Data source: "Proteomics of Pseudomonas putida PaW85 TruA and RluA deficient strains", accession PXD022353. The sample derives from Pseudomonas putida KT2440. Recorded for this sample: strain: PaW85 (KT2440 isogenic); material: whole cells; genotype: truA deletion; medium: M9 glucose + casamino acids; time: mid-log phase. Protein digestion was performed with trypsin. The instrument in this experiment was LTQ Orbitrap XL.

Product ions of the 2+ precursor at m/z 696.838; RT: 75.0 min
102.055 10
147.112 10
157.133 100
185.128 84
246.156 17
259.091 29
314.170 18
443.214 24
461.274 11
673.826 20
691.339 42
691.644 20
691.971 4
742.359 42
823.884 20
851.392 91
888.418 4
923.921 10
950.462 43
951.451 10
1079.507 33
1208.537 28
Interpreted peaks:
102.055 E immonium
147.112 y1
157.133 a2
185.128 b2
259.091 internal-EE
314.170 b3
443.214 b4
461.274 y4
851.392 y7
950.462 y8
1079.507 y9
1208.537 y10
Possible identities:
* ALEEVC[Carbamidomethyl]TETNVK, probability 0.99
PTMs: carbamidomethylation on C6
Matched intensity: 72%
Protein: Uncharacterized protein (PP_5651, A0A140FWK1)
Organism: Pseudomonas putida
Neutral mass: 1391.661 Da
Stretches of unproven order: A1-L2, C6-E8, T9-V11